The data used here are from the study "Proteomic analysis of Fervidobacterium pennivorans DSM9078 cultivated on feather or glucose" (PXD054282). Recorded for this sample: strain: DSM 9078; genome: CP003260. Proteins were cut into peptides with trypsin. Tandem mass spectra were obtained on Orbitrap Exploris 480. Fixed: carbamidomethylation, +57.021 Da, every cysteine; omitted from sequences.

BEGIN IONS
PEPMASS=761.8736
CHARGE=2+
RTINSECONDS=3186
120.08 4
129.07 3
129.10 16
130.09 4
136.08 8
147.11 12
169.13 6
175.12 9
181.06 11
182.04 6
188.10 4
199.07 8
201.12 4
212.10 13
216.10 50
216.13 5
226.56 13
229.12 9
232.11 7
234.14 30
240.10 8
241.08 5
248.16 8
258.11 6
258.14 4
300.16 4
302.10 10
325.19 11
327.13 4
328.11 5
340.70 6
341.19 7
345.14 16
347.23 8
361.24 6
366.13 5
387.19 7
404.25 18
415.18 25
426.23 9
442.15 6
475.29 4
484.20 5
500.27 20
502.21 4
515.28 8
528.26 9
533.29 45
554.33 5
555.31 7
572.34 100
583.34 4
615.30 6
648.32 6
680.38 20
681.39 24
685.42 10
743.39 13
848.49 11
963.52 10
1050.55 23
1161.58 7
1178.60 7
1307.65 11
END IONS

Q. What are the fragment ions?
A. y1 +K 147.11; y2 +T 248.16; y3 +L 361.24; y4 +N 475.29; y5 +P 572.34; y6 +I 685.42; y7 +Y 848.49; y8 +D 963.52; y9 +S 1050.55; y10 +Q 1178.60; y11 +E 1307.65; b2 +SQ 216.10; b3 +E 345.14; y1-H2O 129.10; y1-NH3 130.09; y5-H2O 554.33; y5-NH3 555.31; y10-NH3 1161.58; b2-NH3 199.07; b3-H2O 327.13; b3-NH3 328.11; a2 188.10; int PN 212.10; int QE-H2O 240.10; int QE 258.11; int IPN 325.19; int SDY 366.13; int PNLT 426.23; Y immonium 136.08

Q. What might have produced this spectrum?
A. SQEQSDYIPNLTK
Chance of being right: 99%

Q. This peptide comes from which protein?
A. ABC-type transport system, periplasmic component/surface lipoprotein (Ferpe_0004, H9U9H4), residues 60 to 72.